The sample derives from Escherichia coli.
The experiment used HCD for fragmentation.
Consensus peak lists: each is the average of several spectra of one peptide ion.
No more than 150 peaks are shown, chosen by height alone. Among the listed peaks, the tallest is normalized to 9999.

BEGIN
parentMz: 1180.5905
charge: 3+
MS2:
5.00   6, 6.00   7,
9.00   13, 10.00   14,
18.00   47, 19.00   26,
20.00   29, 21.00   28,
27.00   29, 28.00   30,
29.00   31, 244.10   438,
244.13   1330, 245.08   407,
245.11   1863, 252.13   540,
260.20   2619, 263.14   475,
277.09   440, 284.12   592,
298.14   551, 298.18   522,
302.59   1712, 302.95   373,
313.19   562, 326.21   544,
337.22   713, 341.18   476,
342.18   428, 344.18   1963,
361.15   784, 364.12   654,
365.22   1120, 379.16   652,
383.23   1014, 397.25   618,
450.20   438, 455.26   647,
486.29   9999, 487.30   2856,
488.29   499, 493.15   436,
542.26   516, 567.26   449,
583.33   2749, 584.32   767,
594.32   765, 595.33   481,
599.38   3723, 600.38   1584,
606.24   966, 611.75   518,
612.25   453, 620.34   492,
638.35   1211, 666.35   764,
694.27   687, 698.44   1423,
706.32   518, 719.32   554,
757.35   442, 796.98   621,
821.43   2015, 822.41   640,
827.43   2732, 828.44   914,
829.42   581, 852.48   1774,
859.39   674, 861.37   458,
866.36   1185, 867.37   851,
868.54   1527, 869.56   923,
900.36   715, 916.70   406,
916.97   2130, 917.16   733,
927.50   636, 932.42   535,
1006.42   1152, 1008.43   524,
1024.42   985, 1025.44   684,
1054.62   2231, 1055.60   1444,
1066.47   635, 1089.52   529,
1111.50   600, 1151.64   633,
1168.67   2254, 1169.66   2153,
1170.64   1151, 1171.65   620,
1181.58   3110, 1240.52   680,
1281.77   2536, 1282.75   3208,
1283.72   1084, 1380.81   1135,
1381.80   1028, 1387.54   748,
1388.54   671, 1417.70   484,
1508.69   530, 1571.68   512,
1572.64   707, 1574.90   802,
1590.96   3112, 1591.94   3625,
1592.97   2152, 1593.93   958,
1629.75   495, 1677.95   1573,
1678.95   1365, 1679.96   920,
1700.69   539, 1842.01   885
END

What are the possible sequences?
1. ITDEM[Oxidation]LM[Oxidation]SASEM[Oxidation]LAQYSPLVLNGEGLVLPELK | secure

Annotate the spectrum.
260.20 y2+
486.29 y4+
599.38 y5+
698.44 y6+
868.54 y8+
1054.62 y10+
1168.67 y11+
1281.77 y12+
1380.81 y13+
1590.96 y15+
1677.95 y16+
606.24 b5+
719.32 b6+
866.36 b7+
1024.42 b9+
1111.50 b10+
1240.52 b11+
1387.54 b12+
1571.68 b14+
1151.64 y11-NH3+
1006.42 b9-H2O+
244.10 GEG internal
298.18 SPL internal
313.19 LAQ internal
361.15 QYS-H2O internal
364.12 SEM[Oxidation] internal
379.16 QYS internal
397.25 SPLV internal
450.20 AQYS internal
487.30 y4+ 13C
600.38 y5+ 13C
867.37 b7+ 13C
869.56 y8+ 13C
1025.44 b9+ 13C
1169.66 y11+ 13C
1282.75 y12+ 13C
1381.80 y13+ 13C
1388.54 b12+ 13C
1591.94 y15+ 13C
1592.97 y15+ 13C2
1678.95 y16+ 13C
1679.96 y16+ 13C2

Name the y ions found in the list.
y2, y4, y5, y6, y8, y10, y11, y12, y13, y15 and y16.

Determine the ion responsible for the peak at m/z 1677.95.
At m/z 1677.95 the ion is y16+, which denotes the last 16 residues (SPLVLNGEGLVLPELK), charge 1+.

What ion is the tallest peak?
The signal at m/z 486.29 corresponds to y4+, namely the last 4 residues (PELK), charge 1+.